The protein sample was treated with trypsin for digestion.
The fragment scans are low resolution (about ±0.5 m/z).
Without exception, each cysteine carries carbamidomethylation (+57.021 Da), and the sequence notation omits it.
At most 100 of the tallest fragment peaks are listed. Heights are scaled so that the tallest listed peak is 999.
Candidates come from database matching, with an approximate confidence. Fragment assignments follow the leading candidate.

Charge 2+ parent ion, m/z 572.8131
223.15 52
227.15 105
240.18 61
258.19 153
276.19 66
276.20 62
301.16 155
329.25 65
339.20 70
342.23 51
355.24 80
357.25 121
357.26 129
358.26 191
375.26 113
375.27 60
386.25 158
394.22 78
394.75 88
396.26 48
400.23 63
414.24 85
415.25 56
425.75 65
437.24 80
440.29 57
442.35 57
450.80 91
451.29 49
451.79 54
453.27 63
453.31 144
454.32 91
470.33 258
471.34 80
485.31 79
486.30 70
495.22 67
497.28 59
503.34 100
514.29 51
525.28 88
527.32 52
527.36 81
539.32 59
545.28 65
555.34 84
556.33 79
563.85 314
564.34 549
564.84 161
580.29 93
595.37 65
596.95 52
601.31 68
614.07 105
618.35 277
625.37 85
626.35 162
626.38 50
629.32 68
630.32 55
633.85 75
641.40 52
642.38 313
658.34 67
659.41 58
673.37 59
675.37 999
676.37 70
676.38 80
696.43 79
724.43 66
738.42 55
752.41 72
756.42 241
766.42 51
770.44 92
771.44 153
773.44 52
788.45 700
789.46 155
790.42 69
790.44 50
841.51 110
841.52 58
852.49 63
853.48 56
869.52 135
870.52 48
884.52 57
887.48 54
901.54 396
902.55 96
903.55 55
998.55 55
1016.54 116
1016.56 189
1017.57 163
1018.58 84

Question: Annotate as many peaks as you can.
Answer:
mz,ion
227.15,b2-NH3
258.19,y2-H2O
276.19,y2
329.25,a3
339.20,b3-H2O
357.26,b3
358.26,y3-NH3
375.26,y3
394.75,y7++
442.35,a4
453.31,b4-NH3
470.33,b4
471.34,b4 iso1
485.31,y4-H2O
503.34,y4
527.36,b5
563.85,parent-H2O++
601.31,y5-NH3
618.35,y5
625.37,b6-NH3
642.38,b6
658.34,y6-NH3
675.37,y6
676.37,y6 iso1
752.41,b7-H2O
770.44,b7
771.44,y7-NH3
788.45,y7
789.46,y7 iso1
841.51,a8
852.49,b8-NH3
869.52,b8
870.52,b8 iso1
884.52,y8-NH3
901.54,y8
902.55,y8 iso1
1016.56,y9

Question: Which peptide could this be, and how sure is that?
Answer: {"KDILGDQVEK": "99%"}

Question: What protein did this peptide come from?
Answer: ATP-dependent molecular chaperone HSC82 (HSC82, P15108), residues 551 to 560.